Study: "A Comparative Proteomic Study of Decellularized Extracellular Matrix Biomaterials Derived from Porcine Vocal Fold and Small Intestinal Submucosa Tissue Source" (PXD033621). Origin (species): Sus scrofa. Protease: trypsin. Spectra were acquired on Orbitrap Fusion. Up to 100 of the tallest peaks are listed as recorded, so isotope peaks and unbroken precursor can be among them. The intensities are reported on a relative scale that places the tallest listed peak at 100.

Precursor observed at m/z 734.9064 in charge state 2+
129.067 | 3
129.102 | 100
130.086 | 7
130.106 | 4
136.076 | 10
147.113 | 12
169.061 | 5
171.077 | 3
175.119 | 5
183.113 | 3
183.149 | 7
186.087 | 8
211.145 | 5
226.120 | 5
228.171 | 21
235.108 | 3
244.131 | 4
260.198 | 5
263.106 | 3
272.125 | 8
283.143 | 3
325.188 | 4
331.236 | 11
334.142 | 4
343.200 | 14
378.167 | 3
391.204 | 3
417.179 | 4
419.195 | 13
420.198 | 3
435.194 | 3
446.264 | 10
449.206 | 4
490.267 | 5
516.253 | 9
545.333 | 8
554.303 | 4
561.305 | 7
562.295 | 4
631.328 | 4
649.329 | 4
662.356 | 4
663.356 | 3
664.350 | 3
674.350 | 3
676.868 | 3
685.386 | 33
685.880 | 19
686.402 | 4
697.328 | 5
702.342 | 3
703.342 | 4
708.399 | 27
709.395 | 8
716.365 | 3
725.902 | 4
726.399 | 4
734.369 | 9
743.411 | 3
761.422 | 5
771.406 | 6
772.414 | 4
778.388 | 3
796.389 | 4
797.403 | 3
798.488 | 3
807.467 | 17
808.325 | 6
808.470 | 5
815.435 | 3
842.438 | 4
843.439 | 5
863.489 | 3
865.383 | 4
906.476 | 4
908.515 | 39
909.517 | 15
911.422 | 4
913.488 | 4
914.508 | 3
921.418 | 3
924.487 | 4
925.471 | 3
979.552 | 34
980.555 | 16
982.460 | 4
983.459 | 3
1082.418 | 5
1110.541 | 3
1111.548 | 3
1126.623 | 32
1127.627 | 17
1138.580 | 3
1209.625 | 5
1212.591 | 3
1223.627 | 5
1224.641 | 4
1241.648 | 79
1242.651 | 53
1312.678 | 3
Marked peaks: y1 +K (147.113), y2 +I (260.198), y3 +A (331.236), y4 +D (446.264), y5 +V (545.333), y6 +Y (708.399), y7 +V (807.467), y8 +T (908.515), y9 +A (979.552), y10 +F (1126.623), y11 +D (1241.648), b2 +VK (228.171), b3 +D (343.200), b4 +F (490.267), b5 +A (561.305), b6 +T (662.356), b7 +V (761.422), b8 +Y (924.487), b10 +VD (1138.580), b11 +A (1209.625), y1-H2O (129.102), y1-NH3 (130.086), y11-H2O (1223.627), y12-NH3^2+ (676.868), b2-NH3 (211.145), b3-H2O (325.188), b7-H2O (743.411), b8-H2O (906.476), p-H2O^2+ (725.902), int DF-CO (235.108), int KD (244.131), int DF (263.106), int DFA (334.142), int YVD (378.167), int YVDA (449.206), imm Y (136.076), y1-H2O M+1 (130.106), b6 M+1 (663.356), p-H2O^2+ M+1 (726.399), y7 M+1 (808.470), y8 M+1 (909.517), y9 M+1 (980.555), y10 M+1 (1127.627), y11-H2O M+1 (1224.641), y11 M+1 (1242.651)
Proposed peptides: {"VKDFATVYVDAIK": "very high, 99%"}
Mods: none; Chemical formula: C69H109N15O20; Calculated mass: 1467.7973 Da; Error: +0.6 ppm; Bond coverage: 11 of 12; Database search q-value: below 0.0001; Order not fixed by the main ion series: V1-K2